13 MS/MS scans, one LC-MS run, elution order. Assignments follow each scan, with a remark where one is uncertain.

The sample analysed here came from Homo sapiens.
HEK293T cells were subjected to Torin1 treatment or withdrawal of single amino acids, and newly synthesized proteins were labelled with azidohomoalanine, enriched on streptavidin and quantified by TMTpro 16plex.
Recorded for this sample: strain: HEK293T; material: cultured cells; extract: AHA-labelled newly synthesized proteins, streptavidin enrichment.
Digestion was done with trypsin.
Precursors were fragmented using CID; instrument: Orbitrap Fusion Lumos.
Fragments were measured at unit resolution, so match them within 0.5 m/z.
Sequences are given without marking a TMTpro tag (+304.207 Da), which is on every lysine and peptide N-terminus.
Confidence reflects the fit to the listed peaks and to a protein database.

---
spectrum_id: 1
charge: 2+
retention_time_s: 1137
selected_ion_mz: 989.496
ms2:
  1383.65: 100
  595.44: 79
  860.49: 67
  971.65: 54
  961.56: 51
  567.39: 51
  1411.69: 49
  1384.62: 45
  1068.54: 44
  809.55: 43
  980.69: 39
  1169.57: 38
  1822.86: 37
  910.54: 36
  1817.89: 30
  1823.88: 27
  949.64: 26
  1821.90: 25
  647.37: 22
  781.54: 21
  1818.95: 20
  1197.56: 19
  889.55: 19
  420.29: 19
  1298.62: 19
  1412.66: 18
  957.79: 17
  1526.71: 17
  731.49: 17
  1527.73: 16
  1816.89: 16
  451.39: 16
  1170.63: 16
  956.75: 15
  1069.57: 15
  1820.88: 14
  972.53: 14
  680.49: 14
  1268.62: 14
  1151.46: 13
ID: FDIEGSDEADGSK 99%
Molecular formula: C72[13C]14H134N16[15N]4O32 | Calculated mass: 1976.9824 Da | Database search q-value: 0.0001 | Source protein: Retinoblastoma-associated protein (RB1, P06400) | Location: 877-889 | Taxon: Homo sapiens
Peak identities:
  451.39 y1
  595.44 y3
  781.54 y5
  910.54 y6
  1169.57 y9
  1298.62 y10
  1411.69 y11
  1526.71 y12
  567.39 b2
  680.49 b3
  809.55 b4
  1068.54 b7
  1197.56 b8
  1268.62 b9
  1383.65 b10
  1527.73 b12
  980.69 p-H2O++
  1069.57 b7 13C
  1170.63 y9 13C
  1384.62 b10 13C
  1412.66 y11 13C

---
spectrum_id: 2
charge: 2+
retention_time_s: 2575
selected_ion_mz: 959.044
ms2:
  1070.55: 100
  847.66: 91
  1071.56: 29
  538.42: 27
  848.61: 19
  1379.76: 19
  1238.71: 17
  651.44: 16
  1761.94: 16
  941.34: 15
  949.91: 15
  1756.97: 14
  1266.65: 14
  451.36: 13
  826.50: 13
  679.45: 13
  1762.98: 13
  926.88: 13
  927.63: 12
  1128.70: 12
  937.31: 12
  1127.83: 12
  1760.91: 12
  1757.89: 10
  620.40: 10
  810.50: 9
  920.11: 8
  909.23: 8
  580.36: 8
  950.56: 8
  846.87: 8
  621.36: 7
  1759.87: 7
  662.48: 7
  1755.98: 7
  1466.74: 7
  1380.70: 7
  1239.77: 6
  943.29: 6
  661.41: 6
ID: TSSVFEDPVISK 99%
Molecular formula: C74[13C]14H143N15[15N]4O27 | Calculated mass: 1916.0752 Da | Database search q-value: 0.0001 | Source protein: Small ribosomal subunit protein uS7m (MRPS7, Q9Y2R9) | Location: 82-93 | Taxon: Homo sapiens
Peak identities:
  451.36 y1
  538.42 y2
  651.44 y3
  847.66 y5
  1238.71 y8
  580.36 b3
  679.45 b4
  826.50 b5
  1070.55 b7
  1266.65 b9
  1379.76 b10
  1466.74 b11
  661.41 b4-H2O
  662.48 b4-NH3
  949.91 p-H2O++
  848.61 y5 13C
  1071.56 b7 13C
  1239.77 y8 13C
  1380.70 b10 13C

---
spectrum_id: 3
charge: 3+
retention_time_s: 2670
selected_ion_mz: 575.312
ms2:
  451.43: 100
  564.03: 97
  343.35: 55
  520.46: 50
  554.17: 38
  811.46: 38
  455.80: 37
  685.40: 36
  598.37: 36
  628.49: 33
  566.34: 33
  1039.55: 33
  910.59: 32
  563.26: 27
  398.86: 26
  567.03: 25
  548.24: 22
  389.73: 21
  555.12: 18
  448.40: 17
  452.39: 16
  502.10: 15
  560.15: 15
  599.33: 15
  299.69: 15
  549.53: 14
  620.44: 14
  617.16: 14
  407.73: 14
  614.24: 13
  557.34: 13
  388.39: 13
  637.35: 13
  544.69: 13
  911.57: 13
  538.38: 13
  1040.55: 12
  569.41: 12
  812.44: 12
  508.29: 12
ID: MIFDVESM[Oxidation]K 99%
Molecular formula: C64[13C]14H128N12[15N]4O22S2 | Calculated mass: 1722.9182 Da | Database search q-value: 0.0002 | Source protein: Poly [ADP-ribose] polymerase 1 (PARP1, P09874) | Location: 675-683 | Taxon: Homo sapiens
Peak identities:
  451.43 y1
  598.37 y2
  299.69 y2++
  685.40 y3
  343.35 y3++
  407.73 y4++
  811.46 b4
  910.59 b5
  455.80 b5++
  1039.55 b6
  520.46 b6++
  564.03 b7++
  637.35 b8++
  398.86 y4-H2O++
  448.40 y5-H2O++
  628.49 b8-H2O++
  569.41 p-H2O+++
  452.39 y1 13C
  599.33 y2 13C
  812.44 b4 13C
  911.57 b5 13C
  1040.55 b6 13C

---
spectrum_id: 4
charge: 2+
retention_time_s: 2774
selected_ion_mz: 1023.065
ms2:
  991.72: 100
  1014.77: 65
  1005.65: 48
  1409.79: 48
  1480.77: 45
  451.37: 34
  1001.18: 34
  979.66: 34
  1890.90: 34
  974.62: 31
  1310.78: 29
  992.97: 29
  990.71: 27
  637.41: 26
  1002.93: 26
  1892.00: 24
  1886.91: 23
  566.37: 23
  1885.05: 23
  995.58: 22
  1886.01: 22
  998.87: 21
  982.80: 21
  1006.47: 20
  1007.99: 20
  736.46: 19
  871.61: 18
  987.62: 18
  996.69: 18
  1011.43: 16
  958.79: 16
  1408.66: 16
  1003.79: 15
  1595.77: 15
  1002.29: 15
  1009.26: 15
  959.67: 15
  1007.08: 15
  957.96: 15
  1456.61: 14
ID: NFPQGFNTVVGEK 90%
Molecular formula: C81[13C]14H147N19[15N]4O26 | Calculated mass: 2044.1239 Da | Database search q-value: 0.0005 | Source protein: ATP-binding cassette sub-family B member 10, mitochondrial (ABCB10, Q9NRK6) | Location: 618-630 | Taxon: Homo sapiens
Peak identities:
  451.37 y1
  637.41 y3
  736.46 y4
  566.37 b2
  995.58 b6
  1408.66 b10
  996.69 b6 13C

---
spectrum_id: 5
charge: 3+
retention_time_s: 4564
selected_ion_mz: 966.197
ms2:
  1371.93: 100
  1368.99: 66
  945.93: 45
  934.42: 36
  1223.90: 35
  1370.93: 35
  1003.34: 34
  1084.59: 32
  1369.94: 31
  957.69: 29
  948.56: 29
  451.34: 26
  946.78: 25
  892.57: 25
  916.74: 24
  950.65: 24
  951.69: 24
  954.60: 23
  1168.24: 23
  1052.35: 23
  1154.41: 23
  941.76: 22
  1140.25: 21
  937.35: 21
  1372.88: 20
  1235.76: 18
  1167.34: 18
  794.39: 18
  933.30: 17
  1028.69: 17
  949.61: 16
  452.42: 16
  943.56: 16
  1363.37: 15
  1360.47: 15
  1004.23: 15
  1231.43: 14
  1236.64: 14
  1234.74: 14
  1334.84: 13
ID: FLNDTEELAVARPEDTVGALK 50%
Peak identities:
  451.34 y1
  892.57 y6
  937.35 y15++
  1052.35 y17++
  794.39 b4
  945.93 b14++
  1003.34 b15++
  1167.34 b19++
  1223.90 b20++

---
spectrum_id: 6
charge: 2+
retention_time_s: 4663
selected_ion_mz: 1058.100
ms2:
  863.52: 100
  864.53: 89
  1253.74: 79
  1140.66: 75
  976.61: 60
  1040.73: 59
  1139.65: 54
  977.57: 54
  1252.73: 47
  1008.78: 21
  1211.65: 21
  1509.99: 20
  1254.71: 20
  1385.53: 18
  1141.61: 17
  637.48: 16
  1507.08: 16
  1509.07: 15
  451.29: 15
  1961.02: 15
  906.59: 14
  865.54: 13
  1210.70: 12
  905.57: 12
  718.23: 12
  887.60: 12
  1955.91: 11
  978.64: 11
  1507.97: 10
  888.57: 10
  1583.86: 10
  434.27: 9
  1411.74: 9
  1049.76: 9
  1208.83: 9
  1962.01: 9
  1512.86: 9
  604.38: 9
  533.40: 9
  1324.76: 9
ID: EVATSLAYLPEWK 99%
Molecular formula: C87[13C]14H157N17[15N]4O27 | Calculated mass: 2114.1909 Da | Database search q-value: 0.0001 | Source protein: TRPM8 channel-associated factor 1 (TCAF1, Q9Y4C2) | Location: 895-907 | Taxon: Homo sapiens
Peak identities:
  451.29 y1
  637.48 y2
  863.52 y4
  1139.65 y6
  1210.70 y7
  434.27 b1
  533.40 b2
  604.38 b3
  905.57 b6
  1252.73 b9
  887.60 b6-H2O
  976.61 y5 or b7

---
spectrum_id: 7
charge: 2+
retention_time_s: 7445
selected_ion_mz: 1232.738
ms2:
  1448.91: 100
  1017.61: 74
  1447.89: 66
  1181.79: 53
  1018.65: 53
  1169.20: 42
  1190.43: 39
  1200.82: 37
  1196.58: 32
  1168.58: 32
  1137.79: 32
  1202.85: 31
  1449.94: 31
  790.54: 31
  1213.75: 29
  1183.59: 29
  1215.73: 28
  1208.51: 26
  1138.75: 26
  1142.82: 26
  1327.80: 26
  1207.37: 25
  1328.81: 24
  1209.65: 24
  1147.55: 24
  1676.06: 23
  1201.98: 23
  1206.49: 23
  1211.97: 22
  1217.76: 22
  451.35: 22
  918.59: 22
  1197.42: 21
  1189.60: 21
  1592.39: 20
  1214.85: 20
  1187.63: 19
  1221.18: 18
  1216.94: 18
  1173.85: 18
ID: GTVLDQVPVNPSLYLIK 90%
Molecular formula: C102[13C]14H192N22[15N]4O31 | Calculated mass: 2463.4598 Da | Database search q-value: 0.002
Peak identities:
  451.35 y1
  1137.79 y7
  1447.89 y10
  790.54 b5
  918.59 b6
  1017.61 b7
  1213.75 b9
  1327.80 b10
  1018.65 b7 13C
  1138.75 y7 13C
  1214.85 b9 13C
  1328.81 b10 13C

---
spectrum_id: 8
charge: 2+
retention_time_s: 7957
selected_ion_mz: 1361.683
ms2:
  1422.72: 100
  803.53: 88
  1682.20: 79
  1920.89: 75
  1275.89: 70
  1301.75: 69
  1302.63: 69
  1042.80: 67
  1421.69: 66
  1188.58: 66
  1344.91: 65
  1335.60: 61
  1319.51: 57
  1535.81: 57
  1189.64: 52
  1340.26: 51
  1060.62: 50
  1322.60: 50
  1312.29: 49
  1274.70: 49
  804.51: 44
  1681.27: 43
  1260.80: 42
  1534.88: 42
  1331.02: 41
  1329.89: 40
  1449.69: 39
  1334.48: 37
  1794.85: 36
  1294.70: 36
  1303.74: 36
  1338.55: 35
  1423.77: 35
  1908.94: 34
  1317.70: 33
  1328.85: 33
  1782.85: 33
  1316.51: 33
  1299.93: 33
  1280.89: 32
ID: AFEYNMQIFNELDQAGSTLAR 90%
Molecular formula: C114[13C]7H185N29[15N]2O38S | Calculated mass: 2721.3393 Da | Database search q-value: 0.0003 | Source protein: Heme oxygenase 2 (HMOX2, P30519) | Location: 226-246 | Taxon: Homo sapiens
Peak identities:
  803.53 y8
  1274.70 y12
  1421.69 y13
  1534.88 y14
  1060.62 b6
  1188.58 b7
  1301.75 b8
  804.51 y8 13C
  1189.64 b7 13C
  1302.63 b8 13C

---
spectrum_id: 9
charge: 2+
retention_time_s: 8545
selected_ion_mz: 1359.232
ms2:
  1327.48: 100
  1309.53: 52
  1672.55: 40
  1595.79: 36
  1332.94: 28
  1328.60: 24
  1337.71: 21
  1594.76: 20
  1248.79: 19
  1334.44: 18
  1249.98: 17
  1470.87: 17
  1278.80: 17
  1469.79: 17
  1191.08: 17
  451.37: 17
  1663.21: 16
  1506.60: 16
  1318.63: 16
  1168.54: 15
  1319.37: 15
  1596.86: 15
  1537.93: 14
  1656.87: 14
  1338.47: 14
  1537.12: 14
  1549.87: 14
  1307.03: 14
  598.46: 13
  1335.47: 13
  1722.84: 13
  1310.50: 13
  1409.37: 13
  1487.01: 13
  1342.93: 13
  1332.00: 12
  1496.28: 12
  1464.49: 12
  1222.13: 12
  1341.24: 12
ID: YM[Oxidation]NSGPVVAMVWEGLNVVK 60%
Peak identities:
  451.37 y1
  1248.79 y8
  1549.87 y11
  1168.54 b8
  1469.79 b11
  1249.98 y8 13C
  1470.87 b11 13C

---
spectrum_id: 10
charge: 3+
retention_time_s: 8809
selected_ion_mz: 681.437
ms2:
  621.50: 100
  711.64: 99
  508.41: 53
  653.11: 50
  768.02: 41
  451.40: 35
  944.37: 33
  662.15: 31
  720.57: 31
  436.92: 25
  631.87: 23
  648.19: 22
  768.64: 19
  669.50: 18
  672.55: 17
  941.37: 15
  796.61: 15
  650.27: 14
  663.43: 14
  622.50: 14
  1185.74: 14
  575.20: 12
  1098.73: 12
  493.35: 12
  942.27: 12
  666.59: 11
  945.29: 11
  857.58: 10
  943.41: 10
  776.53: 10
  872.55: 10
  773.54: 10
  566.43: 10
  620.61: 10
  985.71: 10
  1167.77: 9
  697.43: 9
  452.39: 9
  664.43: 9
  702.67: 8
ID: LNLQVLLSHVLGK 99%
Molecular formula: C82[13C]14H166N20[15N]4O23 | Calculated mass: 2041.2909 Da | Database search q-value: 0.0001
Peak identities:
  451.40 y1
  508.41 y2
  621.50 y3
  720.57 y4
  857.58 y5
  773.54 b4
  872.55 b5
  985.71 b6
  493.35 b6++
  1098.73 b7
  1185.74 b8
  662.15 b9++
  711.64 b10++
  768.02 b11++
  796.61 b12++
  1167.77 b8-H2O
  653.11 b9-H2O++
  452.39 y1 13C
  622.50 y3 13C

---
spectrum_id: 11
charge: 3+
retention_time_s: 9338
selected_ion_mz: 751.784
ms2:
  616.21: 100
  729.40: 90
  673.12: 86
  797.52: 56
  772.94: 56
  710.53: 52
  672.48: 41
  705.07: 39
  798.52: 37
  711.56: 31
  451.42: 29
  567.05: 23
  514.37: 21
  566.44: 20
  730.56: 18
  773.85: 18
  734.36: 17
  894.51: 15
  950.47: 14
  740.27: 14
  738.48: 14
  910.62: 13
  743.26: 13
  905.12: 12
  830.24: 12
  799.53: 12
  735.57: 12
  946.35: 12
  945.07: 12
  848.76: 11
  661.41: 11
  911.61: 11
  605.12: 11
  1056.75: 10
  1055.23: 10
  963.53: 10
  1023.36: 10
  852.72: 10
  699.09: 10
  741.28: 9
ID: LLGSLDEVVLLSPVPELR 90%
Molecular formula: C97[13C]7H178N22[15N]2O30 | Calculated mass: 2252.3316 Da | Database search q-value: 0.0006 | Source protein: Anaphase-promoting complex subunit 1 (ANAPC1, Q9H1A4) | Location: 544-561 | Taxon: Homo sapiens
Peak identities:
  514.37 y4
  710.53 y6
  797.52 y7
  910.62 y8
  616.21 b9++
  672.48 b10++
  729.40 b11++
  772.94 b12++
  711.56 y6 13C
  798.52 y7 13C

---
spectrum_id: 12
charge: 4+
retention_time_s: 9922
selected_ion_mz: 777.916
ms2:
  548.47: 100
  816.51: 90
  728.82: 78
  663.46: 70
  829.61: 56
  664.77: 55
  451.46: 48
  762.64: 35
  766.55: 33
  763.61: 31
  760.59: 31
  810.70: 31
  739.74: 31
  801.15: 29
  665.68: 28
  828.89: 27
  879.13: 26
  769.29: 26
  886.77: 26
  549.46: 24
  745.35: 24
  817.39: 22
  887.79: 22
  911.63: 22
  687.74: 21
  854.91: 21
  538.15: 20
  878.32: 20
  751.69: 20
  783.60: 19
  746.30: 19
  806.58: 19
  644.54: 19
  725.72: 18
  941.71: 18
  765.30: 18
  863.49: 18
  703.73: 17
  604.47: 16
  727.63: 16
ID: ELEALIQNLDNVVEDSM[Oxidation]LVDPK 60%
Peak identities:
  451.46 y1
  548.47 y2
  663.46 y3
  762.64 y4
  549.46 y2 13C

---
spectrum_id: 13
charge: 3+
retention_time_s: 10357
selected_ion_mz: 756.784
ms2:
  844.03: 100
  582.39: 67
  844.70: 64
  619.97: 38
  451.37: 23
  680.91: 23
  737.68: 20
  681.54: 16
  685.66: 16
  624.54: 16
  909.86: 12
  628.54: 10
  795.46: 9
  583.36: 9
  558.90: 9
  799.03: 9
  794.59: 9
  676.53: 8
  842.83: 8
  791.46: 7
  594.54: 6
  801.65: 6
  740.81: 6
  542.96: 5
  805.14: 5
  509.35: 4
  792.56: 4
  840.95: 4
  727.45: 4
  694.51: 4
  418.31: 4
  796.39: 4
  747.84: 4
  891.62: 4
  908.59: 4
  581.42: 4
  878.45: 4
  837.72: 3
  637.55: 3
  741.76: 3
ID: IPIPLMDYILNVMK 99%
Molecular formula: C94[13C]14H180N18[15N]4O25S2 | Calculated mass: 2267.3283 Da | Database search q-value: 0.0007 | Source protein: E3 ubiquitin-protein ligase HUWE1 (HUWE1, Q7Z6Z7) | Location: 762-775 | Taxon: Homo sapiens
Peak identities:
  451.37 y1
  582.39 y2
  681.54 y3
  795.46 y4
  908.59 y5
  418.31 b1
  628.54 b3
  542.96 b7++
  624.54 b8++
  680.91 b9++
  737.68 b10++
  794.59 b11++
  844.03 b12++
  909.86 b13++
  891.62 y5-NH3
  583.36 y2 13C
  796.39 y4 13C